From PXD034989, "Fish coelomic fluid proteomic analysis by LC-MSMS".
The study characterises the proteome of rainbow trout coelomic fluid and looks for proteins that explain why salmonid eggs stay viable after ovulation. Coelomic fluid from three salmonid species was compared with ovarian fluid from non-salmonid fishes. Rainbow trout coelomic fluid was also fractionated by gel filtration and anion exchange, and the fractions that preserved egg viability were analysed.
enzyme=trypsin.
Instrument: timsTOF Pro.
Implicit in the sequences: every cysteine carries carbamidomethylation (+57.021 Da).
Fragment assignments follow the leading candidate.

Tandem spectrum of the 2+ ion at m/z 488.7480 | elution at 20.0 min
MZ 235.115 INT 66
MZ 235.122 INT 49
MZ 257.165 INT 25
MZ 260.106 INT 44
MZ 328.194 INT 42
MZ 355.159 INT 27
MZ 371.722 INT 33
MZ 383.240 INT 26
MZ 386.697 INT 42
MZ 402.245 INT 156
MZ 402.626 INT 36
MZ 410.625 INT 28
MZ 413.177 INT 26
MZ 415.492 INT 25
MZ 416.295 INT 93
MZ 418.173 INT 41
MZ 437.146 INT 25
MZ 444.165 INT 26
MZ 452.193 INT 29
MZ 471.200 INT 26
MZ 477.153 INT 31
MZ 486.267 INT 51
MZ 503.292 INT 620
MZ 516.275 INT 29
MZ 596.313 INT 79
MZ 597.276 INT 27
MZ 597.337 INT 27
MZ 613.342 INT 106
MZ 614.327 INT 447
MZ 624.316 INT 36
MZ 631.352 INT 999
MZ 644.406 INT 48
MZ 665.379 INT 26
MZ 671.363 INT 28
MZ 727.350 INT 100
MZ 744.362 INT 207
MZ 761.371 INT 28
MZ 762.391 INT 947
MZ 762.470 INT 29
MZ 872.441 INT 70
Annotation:
- 402.245: y4
- 503.292: y5 +T
- 631.352: y6 +Q
- 762.391: y7 +M
- 257.165: y2-NH3
- 328.194: y3-NH3
- 486.267: y5-NH3
- 613.342: y6-H2O
- 614.327: y6-NH3
- 260.106: internal MQ
- 418.173: internal MQTG
Best match: DVMQTGAVR
Reliability: confident, 99%
Not ruled out: none in contention
Modifications: none | Elemental formula: C39H69N13O14S | Precursor mass error: +0.7 ppm | Explained intensity: 72% | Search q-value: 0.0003 | Observed mass: 975.481 Da | Order not fixed by the main ion series: D1-V2, G6-R9